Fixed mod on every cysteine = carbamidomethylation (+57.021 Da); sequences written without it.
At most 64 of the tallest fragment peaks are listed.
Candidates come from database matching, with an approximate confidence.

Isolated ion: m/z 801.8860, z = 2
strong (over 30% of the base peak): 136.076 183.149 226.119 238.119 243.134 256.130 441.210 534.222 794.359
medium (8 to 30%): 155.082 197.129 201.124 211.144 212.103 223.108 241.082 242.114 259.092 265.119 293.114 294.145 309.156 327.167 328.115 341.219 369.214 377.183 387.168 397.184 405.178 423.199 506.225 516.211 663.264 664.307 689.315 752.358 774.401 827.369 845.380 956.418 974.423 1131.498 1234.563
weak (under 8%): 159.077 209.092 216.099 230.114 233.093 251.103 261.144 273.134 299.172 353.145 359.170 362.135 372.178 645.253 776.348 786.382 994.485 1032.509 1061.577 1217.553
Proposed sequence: ASPIPQTNPGSYEEL
ID confidence: 90%
Modifications: none; Calculated monoisotopic mass: 1601.7573 Da; Protein match: Mitochondrial import receptor subunit TOM40 homolog (tomm-40, Q18090); Measured neutral mass: 1601.757 Da
Fragment assignments:
- y2, 261.144
- y7, 794.359
- y11, 1234.563
- b2, 159.077
- b3, 256.130
- b4, 369.214
- y2-H2O, 243.134
- y3-H2O, 372.178
- y7-H2O, 776.348
- b3-H2O, 238.119
- b11-H2O, 1032.509
- a4, 341.219
- int PGS, 242.114
- int PQT-H2O, 309.156
- int PQT, 327.167
- int PGSY, 405.178
- int PQTN, 441.210
- int PGSYE, 534.222
- int PGSYEE, 663.264
- imm. Y, 136.076

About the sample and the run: The sample is from Caenorhabditis elegans. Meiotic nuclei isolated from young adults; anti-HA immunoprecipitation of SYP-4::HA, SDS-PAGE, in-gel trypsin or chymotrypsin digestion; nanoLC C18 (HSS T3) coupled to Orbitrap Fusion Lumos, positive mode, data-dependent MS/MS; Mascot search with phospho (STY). Peptides were generated by digestion with chymotrypsin.